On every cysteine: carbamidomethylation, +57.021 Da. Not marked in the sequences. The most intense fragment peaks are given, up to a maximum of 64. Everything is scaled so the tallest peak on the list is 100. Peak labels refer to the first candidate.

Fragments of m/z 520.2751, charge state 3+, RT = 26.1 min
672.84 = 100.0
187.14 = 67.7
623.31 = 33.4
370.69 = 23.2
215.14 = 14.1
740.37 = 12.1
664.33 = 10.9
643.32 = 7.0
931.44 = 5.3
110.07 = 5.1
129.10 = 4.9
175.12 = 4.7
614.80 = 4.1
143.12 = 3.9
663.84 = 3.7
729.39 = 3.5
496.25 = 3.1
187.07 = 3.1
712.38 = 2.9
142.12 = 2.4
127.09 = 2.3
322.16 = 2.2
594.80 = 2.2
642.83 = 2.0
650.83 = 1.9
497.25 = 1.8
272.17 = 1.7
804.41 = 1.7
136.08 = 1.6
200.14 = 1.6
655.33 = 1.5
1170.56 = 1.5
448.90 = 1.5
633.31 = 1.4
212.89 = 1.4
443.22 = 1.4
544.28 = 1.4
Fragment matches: y1 +R at 175.12; y4 +GTY at 496.25; y5 +H at 633.31; y8 +PSN at 931.44; y9²⁺ +R at 544.28; y10²⁺ +T at 594.80; y11²⁺ +G at 623.31; y12²⁺ +V at 672.84; y12³⁺ at 448.90; y13²⁺ +I at 729.39; b2 +TI at 215.14; y11-NH3²⁺ at 614.80; y12-H2O²⁺ at 663.84; y12-NH3²⁺ at 664.33; a2 at 187.14; imm H at 110.07; imm Y at 136.08
Top candidate: TIVGTRPSNHGTYR
Est. probability: 99%
Modified residues: none; Chemical formula: C66H107N23O21; Calculated mass: 1557.8012 Da; Protein's organism: Homo sapiens; Precursor neutral mass: 1557.803 Da; Residues whose order the peaks leave open: P7-N9, G11-Y13

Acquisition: Origin (species): Homo sapiens. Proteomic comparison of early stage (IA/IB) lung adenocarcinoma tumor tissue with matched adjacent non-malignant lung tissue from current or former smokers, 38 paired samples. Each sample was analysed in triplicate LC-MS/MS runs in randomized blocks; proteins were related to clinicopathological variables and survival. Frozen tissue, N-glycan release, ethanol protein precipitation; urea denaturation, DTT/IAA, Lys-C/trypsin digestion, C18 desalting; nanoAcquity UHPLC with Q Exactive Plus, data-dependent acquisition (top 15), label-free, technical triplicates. The sample: material: lung tissue; clinical group: adjacent non-malignant lung tissue; method: nanoLC-MS/MS, Q Exactive Plus, data-dependent, label-free. The fragments were produced by HCD.